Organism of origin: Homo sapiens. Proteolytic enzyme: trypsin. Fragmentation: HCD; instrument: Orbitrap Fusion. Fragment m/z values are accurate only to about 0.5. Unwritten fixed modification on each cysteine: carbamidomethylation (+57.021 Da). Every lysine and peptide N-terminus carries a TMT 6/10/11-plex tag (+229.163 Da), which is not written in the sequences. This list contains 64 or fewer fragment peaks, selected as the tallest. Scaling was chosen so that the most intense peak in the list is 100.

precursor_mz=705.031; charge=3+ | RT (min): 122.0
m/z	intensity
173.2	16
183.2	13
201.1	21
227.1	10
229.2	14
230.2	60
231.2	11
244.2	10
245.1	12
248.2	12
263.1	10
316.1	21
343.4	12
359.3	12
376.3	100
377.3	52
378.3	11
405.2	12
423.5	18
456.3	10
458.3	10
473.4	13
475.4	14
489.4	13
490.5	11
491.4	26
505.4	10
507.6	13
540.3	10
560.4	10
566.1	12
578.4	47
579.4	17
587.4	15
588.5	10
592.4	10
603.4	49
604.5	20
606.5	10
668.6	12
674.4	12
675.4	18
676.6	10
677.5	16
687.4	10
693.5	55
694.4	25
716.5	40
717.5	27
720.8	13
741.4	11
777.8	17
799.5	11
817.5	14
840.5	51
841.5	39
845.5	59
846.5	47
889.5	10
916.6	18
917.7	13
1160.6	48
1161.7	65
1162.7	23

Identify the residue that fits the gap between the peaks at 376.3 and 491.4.
Measured gap 115.1 versus residue mass 115.0: a match to aspartate (D).

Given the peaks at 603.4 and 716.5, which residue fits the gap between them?
Gap 113.1: leucine or isoleucine (L/I), residue mass 113.1.

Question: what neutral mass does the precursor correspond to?
It comes to 2112.071 Da, via (m/z − 1.00728) × 3.

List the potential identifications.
{"FPELEAEDIFDSDK": "99%"}

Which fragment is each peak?
376.3 -> y_1, 491.4 -> y_2, 578.4 -> y_3, 693.5 -> y_4, 840.5 -> y_5, 603.4 -> b_3, 716.5 -> b_4, 845.5 -> b_5, 916.6 -> b_6, 1160.6 -> b_8, 359.3 -> y_1-NH3, 473.4 -> y_2-H2O, 560.4 -> y_3-H2O, 675.4 -> y_4-H2O, 579.4 -> y_3 13C, 604.5 -> b_3 13C, 676.6 -> y_4-H2O 13C, 694.4 -> y_4 13C, 917.7 -> b_6 13C

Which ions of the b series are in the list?
b3, b4, b5, b6 and b8.

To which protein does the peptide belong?
Calmin (CLMN, Q96JQ2), residues 290 to 303.

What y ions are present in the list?
y1, y2, y3, y4 and y5.

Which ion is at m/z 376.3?
Ion: y_1. m/z: 376.3. Corresponds to the last residue (K), charge 1+.